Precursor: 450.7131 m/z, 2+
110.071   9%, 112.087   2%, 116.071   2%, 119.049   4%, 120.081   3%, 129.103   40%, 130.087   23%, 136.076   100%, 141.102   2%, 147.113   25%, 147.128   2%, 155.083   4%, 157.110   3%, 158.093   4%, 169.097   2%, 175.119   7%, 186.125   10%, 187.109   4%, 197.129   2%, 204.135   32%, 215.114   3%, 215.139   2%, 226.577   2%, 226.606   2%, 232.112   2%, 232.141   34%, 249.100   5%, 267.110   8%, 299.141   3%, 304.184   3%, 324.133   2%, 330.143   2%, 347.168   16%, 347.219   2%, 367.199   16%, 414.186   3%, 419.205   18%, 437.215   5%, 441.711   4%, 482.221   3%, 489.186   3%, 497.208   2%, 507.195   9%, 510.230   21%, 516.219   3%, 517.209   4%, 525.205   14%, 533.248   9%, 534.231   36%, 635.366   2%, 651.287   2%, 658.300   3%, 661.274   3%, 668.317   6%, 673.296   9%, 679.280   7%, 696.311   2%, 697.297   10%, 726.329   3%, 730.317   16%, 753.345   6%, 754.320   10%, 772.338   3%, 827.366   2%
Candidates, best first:
  RFDN[Deamidated]YGK (95%)
Formula: C40H57N11O13 | Calculated monoisotopic mass: 899.4137 Da | Error: -2.3 ppm | Backbone bonds with an ion: 4 of 6 | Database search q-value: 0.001 | Precursor neutral mass: 899.412 Da | Order not fixed by the main ion series: R1-D3
Annotated peaks:
ion	m/z
y1+	147.113
y2+	204.135
y3+	367.199
y4+	482.221
b3+	419.205
b4+	534.231
b5+	697.297
b6+	754.320
y1-H2O+	129.103
y1-NH3+	130.087
y2-H2O+	186.125
y2-NH3+	187.109
b4-H2O+	516.219
b4-NH3+	517.209
b5-H2O+	679.280
precursor-H2O++	441.711
immonium R-NH3	112.087
immonium F	120.081
immonium Y	136.076

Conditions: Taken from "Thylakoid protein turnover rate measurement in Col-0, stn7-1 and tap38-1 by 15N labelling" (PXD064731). This sample is of Arabidopsis thaliana origin. The sample: strain: Col-0; genotype: wild type; treatment: 15N metabolic labelling. The enzyme used for digestion was trypsin. Setup: Orbitrap Exploris 240, HCD.